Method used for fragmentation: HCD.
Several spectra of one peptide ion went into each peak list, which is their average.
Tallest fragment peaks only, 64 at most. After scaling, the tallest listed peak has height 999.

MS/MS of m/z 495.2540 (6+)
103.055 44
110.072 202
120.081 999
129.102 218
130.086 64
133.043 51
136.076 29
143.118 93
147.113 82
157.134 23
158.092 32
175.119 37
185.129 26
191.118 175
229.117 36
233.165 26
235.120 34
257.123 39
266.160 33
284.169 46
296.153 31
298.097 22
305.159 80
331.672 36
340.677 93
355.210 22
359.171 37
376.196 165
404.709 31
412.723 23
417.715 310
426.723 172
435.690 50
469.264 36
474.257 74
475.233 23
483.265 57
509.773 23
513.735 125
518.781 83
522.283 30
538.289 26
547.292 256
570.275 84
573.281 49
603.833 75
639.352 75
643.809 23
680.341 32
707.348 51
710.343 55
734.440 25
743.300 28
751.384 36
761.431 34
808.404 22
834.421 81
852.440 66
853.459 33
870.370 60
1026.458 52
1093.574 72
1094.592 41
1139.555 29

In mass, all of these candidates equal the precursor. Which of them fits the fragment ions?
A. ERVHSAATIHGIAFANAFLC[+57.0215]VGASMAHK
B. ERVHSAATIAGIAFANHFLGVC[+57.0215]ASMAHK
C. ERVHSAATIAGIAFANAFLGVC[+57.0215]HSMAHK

Best fit: C

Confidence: 99%
Peak labels: 147.113 (y1 +K), 284.169 (y2 +H), 355.210 (y3 +A), 573.281 (y5 +SM), 710.343 (y6 +H), 870.370 (y7 +C[+57.0215]), 435.690 (y7²⁺), 1026.458 (y9 +GV), 513.735 (y9²⁺), 1139.555 (y10 +L), 570.275 (y10²⁺), 643.809 (y11²⁺ +F), 522.283 (b4), 305.159 (b5²⁺ +S), 680.341 (b6 +A), 340.677 (b6²⁺), 751.384 (b7 +A), 376.196 (b7²⁺), 852.440 (b8 +T), 426.723 (b8²⁺), 483.265 (b9²⁺ +I), 518.781 (b10²⁺ +A), 1093.574 (b11 +G), 547.292 (b11²⁺), 603.833 (b12²⁺ +I), 639.352 (b13²⁺ +A), 129.102 (y1-H2O), 130.086 (y1-NH3), 266.160 (y2-H2O), 296.153 (b5-H2O²⁺), 331.672 (b6-H2O²⁺), 834.421 (b8-H2O), 417.715 (b8-H2O²⁺), 474.257 (b9-H2O²⁺), 509.773 (b10-H2O²⁺), 538.289 (b11-H2O²⁺), 157.134 (int IA-CO), 185.129 (int IA), 257.123 (int ANA), 298.097 (int C[+57.0215]H), 110.072 (imm(H)), 120.081 (imm(F)), 133.043 (imm(C(cam))), 1094.592 (b11 13C)